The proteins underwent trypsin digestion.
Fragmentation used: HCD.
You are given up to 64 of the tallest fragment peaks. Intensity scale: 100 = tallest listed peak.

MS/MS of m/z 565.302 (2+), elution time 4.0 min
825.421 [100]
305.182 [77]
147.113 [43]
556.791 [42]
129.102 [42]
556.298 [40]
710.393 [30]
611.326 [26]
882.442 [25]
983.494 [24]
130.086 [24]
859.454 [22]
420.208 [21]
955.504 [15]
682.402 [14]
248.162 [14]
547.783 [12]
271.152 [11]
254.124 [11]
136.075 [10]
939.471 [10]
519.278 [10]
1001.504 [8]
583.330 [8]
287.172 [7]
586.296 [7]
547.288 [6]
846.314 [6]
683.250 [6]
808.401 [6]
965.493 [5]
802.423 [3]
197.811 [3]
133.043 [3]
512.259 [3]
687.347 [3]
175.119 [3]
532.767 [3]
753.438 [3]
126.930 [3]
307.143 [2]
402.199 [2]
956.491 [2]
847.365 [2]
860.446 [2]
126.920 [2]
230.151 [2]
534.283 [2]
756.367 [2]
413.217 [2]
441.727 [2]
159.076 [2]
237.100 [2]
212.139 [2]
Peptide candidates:
* NRGPSVVDGTK [99%]
Theoretical neutral mass: 1128.5887 Da; Intensity explained: 84%; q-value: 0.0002; Precursor neutral mass: 1128.589 Da; Order taken from the database: N1-R2, P4-S5
Labelled peaks: {"147.11": "y1", "248.16": "y2", "305.18": "y3", "420.21": "y4", "519.28": "y5", "802.42": "y8", "859.45": "y9", "271.15": "b2", "512.26": "b5", "611.33": "b6", "710.39": "b7", "825.42": "b8", "413.22": "b8 2+", "882.44": "b9", "441.73": "b9 2+", "983.49": "b10", "129.10": "y1-H2O", "130.09": "y1-NH3", "230.15": "y2-H2O", "287.17": "y3-H2O", "402.20": "y4-H2O", "254.12": "b2-NH3", "808.40": "b8-NH3", "965.49": "b10-H2O", "583.33": "a6", "682.40": "a7", "556.30": "precursor-H2O 2+", "556.79": "precursor-NH3 2+", "159.08": "internal GT"}